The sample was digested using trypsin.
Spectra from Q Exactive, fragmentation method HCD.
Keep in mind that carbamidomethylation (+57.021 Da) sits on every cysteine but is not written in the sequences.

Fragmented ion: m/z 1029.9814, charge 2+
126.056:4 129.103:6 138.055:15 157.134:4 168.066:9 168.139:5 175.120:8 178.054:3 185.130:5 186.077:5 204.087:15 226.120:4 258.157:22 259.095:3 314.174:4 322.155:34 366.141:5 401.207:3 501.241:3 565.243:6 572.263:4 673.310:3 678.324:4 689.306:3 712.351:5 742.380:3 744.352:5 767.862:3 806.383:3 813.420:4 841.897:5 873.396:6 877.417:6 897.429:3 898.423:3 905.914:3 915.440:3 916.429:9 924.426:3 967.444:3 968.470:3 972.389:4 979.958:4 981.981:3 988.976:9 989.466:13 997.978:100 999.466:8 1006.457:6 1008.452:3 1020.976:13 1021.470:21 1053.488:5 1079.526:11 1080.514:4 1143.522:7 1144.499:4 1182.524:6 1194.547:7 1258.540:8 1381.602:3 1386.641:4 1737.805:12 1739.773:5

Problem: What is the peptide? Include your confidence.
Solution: ALEEETKN(+0.98)HEAQIQDM(+15.99)R (confident, 98%)

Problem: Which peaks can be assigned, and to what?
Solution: 175.120 is y1, 322.155 is y2, 565.243 is y4, 678.324 is y5, 806.383 is y6, 877.417 is y7, 1006.457 is y8, 1143.522 is y9, 1258.540 is y10, 1386.641 is y11, 744.352 is y12^2+, 873.396 is y14^2+, 185.130 is b2, 314.174 is b3, 572.263 is b5, 673.310 is b6, 916.429 is b8, 1053.488 is b9, 1182.524 is b10, 1381.602 is b12, 1737.805 is b15, 258.157 is y2-CH4SO, 501.241 is y4-CH4SO, 813.420 is y7-CH4SO, 1079.526 is y9-CH4SO, 1194.547 is y10-CH4SO, 712.351 is y12-CH4SO^2+, 898.423 is b8-H2O, 157.134 is a2, 997.978 is p-CH4SO^2+, 1020.976 is p-H2O^2+, 1021.470 is p-NH3^2+